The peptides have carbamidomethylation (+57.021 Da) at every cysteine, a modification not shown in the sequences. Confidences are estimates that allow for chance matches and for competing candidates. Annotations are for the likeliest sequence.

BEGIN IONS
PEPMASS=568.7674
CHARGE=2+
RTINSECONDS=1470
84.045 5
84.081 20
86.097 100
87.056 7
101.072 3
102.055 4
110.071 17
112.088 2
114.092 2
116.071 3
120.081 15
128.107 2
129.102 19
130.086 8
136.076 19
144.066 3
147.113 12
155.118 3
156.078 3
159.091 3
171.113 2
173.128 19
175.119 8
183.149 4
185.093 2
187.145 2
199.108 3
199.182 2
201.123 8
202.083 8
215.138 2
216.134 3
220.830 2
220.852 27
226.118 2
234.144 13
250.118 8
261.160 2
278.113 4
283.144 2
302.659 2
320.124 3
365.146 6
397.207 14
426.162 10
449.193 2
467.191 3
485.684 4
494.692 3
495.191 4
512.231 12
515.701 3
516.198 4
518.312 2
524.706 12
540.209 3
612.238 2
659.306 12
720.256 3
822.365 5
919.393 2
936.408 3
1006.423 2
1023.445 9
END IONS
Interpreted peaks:
* 86.097 = L/I immonium
* 84.081 = K-NH3 immonium
* 173.128 = a2
* 129.102 = y1-H2O
* 136.076 = Y immonium
* 120.081 = F immonium
* 397.207 = y3
* 234.144 = y2
* 659.306 = y5
* 147.113 = y1
* 512.231 = y4
* 426.162 = internal YFD
* 1023.445 = y8
* 250.118 = internal NY-CO
* 201.123 = b2
* 130.086 = y1-NH3
* 202.083 = internal SN
* 87.056 = N immonium
* 365.146 = internal SNY
* 822.365 = y6
* 278.113 = internal NY
* 216.134 = y2-H2O
* 936.408 = y7
* 540.209 = internal NYFD
* 1006.423 = y8-NH3
* 919.393 = y7-NH3
Candidate: ISNYFDYSK
Confidence: high, 99%
PTMs: none
Calculated mass: 1135.5186 Da
Mass error: +1.5 ppm
Cleavages seen: 8 of 8
Source protein: WD repeat-containing protein, putative (PF3D7_1410300, Q8ILZ2)
Residues: 307-315
Measured neutral mass: 1135.520 Da
Residues whose order the peaks leave open: none

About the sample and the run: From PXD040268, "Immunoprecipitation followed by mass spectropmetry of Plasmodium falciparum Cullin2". Material from Plasmodium falciparum 3D7 was analysed. Recorded for this sample: material: asexual blood-stage parasites (saponin-isolated); genotype: PfCullin-2-cDDHA knock-in (HA-tagged); treatment: bait PfCullin-2-HA; extract: anti-HA immunoprecipitate. Digestion was done with trypsin. The fragmentation method was HCD, and the measurements were made on Q Exactive HF.